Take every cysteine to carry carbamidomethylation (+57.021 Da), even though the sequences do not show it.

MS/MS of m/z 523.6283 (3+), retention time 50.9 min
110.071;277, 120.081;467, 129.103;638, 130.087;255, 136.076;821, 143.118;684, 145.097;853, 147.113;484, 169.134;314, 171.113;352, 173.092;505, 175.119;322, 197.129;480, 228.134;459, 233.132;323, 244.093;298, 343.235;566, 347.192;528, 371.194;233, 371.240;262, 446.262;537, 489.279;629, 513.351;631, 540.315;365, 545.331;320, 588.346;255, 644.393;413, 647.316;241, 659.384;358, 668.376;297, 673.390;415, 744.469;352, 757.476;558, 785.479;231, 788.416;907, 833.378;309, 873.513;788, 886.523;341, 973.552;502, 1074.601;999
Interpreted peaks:
147.113 y1 +K
347.192 y3 +AE
446.262 y4 +V
545.331 y5 +V
673.390 y7 +GA
788.416 y8 +D
540.315 b5
668.376 b7 +AG
129.103 y1-H2O
130.087 y1-NH3
228.134 int. GAV
244.093 int. DGA
Ranking:
#1 QIAINAGLDGAVVAEK, probability 0.99
Calculated mass: 1567.8570 Da
Backbone bonds with an ion: 8 of 15
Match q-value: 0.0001
From protein: Chaperonin GroEL (groL, A0A0B7GQ81)
Observed mass: 1567.863 Da

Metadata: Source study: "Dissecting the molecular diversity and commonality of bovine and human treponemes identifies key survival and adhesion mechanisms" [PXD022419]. Conditions of this sample: organism: Treponema phagedenis; material: cell pellet. Protease used: trypsin. Source instrument: Q Exactive.